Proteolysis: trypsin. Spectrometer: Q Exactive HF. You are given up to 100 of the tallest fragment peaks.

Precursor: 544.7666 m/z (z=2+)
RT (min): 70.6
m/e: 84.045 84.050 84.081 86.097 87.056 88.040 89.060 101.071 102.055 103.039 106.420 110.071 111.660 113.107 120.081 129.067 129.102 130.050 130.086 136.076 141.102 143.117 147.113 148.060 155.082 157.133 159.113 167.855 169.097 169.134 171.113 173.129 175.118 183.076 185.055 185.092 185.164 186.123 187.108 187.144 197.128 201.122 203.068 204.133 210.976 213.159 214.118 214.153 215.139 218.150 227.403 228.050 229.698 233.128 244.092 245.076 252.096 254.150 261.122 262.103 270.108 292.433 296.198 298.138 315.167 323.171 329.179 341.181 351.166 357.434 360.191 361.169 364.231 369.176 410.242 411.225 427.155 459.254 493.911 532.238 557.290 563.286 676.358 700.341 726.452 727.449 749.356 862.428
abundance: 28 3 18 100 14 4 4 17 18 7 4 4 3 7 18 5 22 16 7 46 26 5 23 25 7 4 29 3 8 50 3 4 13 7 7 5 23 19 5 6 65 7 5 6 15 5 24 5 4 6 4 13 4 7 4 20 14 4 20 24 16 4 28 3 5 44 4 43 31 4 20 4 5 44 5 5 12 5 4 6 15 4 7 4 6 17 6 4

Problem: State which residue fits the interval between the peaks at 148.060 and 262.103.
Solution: A difference of 114.043 is observed; it matches asparagine (N), residue mass 114.043.

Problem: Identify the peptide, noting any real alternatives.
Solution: (pyro)-QASVYPVVNE
Probability: 0.99
Lower-ranked matches: none close

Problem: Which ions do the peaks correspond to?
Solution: 84.045 a1, 87.056 imm(N), 101.071 imm(Q), 102.055 imm(E), 130.050 y1-18, 136.076 imm(Y), 148.060 y1, 155.082 a2, 183.076 b2, 244.092 y2-18, 245.076 y2-17, 252.096 b3-18, 262.103 y2, 270.108 b3, 296.198 internal-PVV, 341.181 a4, 351.166 b4-18, 360.191 internal-VYP, 361.169 y3, 369.176 b4, 410.242 internal-PVVN, 532.238 b5, 557.290 y5

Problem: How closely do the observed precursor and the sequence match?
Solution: A theoretical m/z of 544.7666 puts the error at +0.1 ppm.

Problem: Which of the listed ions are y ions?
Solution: y1, y2, y3 and y5.

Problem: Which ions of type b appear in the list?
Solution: b2, b3, b4 and b5.